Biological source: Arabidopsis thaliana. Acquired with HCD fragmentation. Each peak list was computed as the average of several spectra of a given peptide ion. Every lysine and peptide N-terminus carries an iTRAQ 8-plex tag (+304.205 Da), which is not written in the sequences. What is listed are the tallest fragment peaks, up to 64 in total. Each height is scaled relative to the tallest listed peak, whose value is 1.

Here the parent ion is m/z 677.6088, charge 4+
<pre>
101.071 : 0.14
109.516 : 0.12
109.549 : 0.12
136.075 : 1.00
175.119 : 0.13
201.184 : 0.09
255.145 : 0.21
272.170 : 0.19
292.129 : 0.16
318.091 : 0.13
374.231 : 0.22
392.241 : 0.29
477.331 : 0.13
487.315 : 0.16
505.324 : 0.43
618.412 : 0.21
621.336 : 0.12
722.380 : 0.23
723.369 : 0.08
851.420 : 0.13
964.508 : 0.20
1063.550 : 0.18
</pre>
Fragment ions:
mz,ion
175.119,y1
272.170,y2
621.336,y5
722.380,y6
851.420,y7
964.508,y8
392.241,b1
505.324,b2
618.412,b3
1063.550,b7
255.145,y2-NH3
487.315,b2-H2O
477.331,a2
292.129,internal YQ
318.091,internal SDD
101.071,imm(Q)
136.075,imm(Y)
Top candidate: SLLQSDDLYQYILETSVYPR
Estimated confidence: 0.99
Formula: C116[13C]7H191N28[15N]O39 | Explained intensity: 87% | Residues whose order the peaks leave open: Q4-D7, L8-I12, S16-Y18